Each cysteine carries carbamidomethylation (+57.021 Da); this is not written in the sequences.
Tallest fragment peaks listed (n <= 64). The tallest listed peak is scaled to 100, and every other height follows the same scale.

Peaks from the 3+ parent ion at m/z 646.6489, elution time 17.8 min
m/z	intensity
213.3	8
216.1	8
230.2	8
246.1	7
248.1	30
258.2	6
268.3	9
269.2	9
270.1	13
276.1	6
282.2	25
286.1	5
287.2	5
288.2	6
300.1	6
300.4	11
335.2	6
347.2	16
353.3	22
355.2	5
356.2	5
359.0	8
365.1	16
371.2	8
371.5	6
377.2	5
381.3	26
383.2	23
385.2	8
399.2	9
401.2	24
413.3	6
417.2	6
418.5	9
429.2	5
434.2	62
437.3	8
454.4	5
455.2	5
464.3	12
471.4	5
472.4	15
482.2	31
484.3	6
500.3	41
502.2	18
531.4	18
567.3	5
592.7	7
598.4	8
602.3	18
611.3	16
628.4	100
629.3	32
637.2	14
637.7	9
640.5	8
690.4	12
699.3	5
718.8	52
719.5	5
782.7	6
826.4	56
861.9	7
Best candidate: SGAASQGTGVAGASHPAQQGAK
Est. probability: 90%
PTMs: none; Chemical formula: C78H128N28O30; Precursor error: -5.3 ppm; Explained intensity: 24%; Bond coverage: 6 of 21; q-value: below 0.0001; Source protein: Apple domain-containing protein (AB1Y20_005108, A0AB34J5B5); Position in protein: 757-778; Residues the ladder does not order: S1-A3, S5-Q6, T8-P16, Q18-K22
Peak labels: y(18)++ at 826.4; y(16)++ at 718.8; y(6)+ at 602.3; y(5)+ at 531.4; b(6)+ at 502.2; y(13)++ or b(15)-H2O++ at 611.3; y(15)++ at 690.4; b(4)-H2O+ at 269.2; b(3)+ at 216.1; y(19)++ at 861.9; y(3)-NH3+ at 258.2; b(6)-H2O+ at 484.3; b(4)+ at 287.2

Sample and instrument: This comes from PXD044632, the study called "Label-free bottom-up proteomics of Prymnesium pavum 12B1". Sample origin: Prymnesium parvum. Conditions of this sample: strain: 12B1; material: lyophilized cell pellet; extract: tryptic peptides (urea/SDS lysate). Enzymatic digestion was performed using trypsin. For these measurements the instrument was Orbitrap Fusion and fragmentation was done by CID. Low-resolution MS/MS; allow 0.5 m/z on fragment masses.